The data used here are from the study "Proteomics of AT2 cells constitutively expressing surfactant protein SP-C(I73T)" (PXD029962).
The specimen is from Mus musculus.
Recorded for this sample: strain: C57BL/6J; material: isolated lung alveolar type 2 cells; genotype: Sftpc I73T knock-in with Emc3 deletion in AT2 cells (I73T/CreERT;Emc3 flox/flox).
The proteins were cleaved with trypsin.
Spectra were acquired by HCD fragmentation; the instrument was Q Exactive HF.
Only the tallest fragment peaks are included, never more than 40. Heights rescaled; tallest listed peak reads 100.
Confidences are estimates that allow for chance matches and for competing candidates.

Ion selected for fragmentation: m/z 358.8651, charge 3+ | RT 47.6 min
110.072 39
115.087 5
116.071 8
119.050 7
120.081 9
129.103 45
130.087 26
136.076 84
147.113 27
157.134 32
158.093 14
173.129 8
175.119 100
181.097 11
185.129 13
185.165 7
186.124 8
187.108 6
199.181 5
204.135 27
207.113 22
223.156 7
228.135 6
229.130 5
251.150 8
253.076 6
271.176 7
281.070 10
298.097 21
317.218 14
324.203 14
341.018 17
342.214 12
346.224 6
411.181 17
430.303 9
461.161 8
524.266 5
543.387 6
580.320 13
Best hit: AYC(cam)HILLGK
Confidence in the match: high
Calculated mass: 1073.5692 Da
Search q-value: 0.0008
Source protein: Protein SGT1 homolog (Sugt1, Q9CX34)
Protein positions: 52-60
Fragment matches: 147.113 y1, 204.135 y2, 317.218 y3, 430.303 y4, 543.387 y5, 129.103 y1-H2O, 130.087 y1-NH3, 186.124 y2-H2O, 187.108 y2-NH3, 207.113 a2, 411.181 C(cam)HI internal, 461.161 YC(cam)H internal, 524.266 C(cam)HIL internal, 110.072 Imm-H, 136.076 Imm-Y